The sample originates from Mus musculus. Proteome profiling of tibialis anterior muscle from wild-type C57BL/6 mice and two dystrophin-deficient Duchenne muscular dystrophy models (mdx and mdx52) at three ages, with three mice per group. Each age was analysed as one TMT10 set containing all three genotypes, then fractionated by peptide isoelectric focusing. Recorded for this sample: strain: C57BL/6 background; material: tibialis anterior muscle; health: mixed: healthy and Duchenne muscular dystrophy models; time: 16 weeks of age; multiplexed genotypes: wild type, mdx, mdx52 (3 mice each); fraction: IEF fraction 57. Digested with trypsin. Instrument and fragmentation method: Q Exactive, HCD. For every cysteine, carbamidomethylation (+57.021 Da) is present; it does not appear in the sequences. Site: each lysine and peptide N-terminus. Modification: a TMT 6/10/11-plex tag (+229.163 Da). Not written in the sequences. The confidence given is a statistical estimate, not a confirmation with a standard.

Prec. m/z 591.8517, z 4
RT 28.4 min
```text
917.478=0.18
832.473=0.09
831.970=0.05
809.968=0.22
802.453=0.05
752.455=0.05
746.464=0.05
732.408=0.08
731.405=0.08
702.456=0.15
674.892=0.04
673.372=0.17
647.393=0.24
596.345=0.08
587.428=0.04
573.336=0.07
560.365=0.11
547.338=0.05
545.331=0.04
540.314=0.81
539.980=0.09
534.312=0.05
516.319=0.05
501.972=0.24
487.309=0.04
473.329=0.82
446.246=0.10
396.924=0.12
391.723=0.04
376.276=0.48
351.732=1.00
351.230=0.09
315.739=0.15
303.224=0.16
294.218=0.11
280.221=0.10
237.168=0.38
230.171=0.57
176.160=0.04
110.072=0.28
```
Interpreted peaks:
m/z 376.276: y1
m/z 473.329: y2
m/z 237.168: y2(2+)
m/z 560.365: y3
m/z 647.393: y4
m/z 746.464: y5
m/z 831.970: y11(2+)
m/z 587.428: b1
m/z 294.218: b1(2+)
m/z 702.456: b2
m/z 351.732: b2(2+)
m/z 396.924: b4(3+)
m/z 752.455: b7(2+)
m/z 501.972: b7(3+)
m/z 809.968: b8(2+)
m/z 540.314: b8(3+)
m/z 573.336: b9(3+)
m/z 487.309: KE internal
m/z 230.171: cleaved tag
m/z 832.473: y11(2+)+i
Putative peptide: KDKEVTDDVSSPK
How sure: very high, 99%
Mods: only the fixed ones; Molecular formula: C92[13C]16H182N20[15N]4O33; Precursor error: +2.4 ppm; Intensity explained: 75%; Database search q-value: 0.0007; Protein: Triadin (Trdn, E9Q9K5); Position in protein: 632-644; Taxon: Mus musculus; Precursor neutral mass: 2363.378 Da